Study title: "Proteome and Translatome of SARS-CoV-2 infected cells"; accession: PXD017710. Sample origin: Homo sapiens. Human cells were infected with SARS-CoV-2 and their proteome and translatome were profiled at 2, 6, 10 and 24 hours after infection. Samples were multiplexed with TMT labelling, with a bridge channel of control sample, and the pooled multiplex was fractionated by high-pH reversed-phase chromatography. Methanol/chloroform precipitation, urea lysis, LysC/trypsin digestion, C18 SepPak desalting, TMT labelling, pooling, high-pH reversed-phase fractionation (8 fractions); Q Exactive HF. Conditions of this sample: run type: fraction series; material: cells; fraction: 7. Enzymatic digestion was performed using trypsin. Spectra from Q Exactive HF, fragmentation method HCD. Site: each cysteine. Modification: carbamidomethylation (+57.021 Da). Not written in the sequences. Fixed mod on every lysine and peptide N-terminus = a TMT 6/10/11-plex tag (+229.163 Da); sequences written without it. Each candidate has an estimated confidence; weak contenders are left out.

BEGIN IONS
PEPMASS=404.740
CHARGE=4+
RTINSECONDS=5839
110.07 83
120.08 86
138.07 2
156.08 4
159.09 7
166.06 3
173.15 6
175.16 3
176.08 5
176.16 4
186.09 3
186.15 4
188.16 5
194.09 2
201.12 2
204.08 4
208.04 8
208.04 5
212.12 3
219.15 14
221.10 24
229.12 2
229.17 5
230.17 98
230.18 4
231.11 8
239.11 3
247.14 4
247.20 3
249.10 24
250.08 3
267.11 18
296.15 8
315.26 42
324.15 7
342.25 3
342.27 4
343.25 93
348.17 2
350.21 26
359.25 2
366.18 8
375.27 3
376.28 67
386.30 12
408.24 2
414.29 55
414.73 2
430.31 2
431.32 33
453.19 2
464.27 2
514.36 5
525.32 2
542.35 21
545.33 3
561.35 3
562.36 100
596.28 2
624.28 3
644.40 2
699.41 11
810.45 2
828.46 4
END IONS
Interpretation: LAQFVEHWK, confident
Formula: C72[13C]8H120N16[15N]2O17; Calculated mass: 1614.9288 Da; Explained intensity: 83%; Backbone bonds with an ion: 8 of 8; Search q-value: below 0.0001; Protein match: Spectrin alpha chain, non-erythrocytic 1 (SPTAN1, Q13813); Location: 1845-1853; Organism: Homo sapiens; Measured neutral mass: 1614.931 Da
Ion assignments: imm(H) 110.07; imm(F) 120.08; imm(W) 159.09; int. VE-CO 201.12; int. FV-CO 219.15; int. VE 229.12; intact tag 230.17; int. EH-CO 239.11; int. FV 247.14; int. EH-H2O 249.10; int. EH 267.11; int. HW-CO 296.15; a1 315.26; int. HW 324.15; b1 343.25; int. VEH-H2O 348.17; y3^2+ 350.21; y1-NH3 359.25; int. VEH 366.18; y1 376.28; a2 386.30; b2 414.29; y4^2+ 414.73; int. EHW 453.19; y5^2+ 464.27; a3 514.36; b3-NH3 525.32; b3 542.35; y2-NH3 545.33; y2 562.36; y3 699.41; y4-H2O 810.45; y4 828.46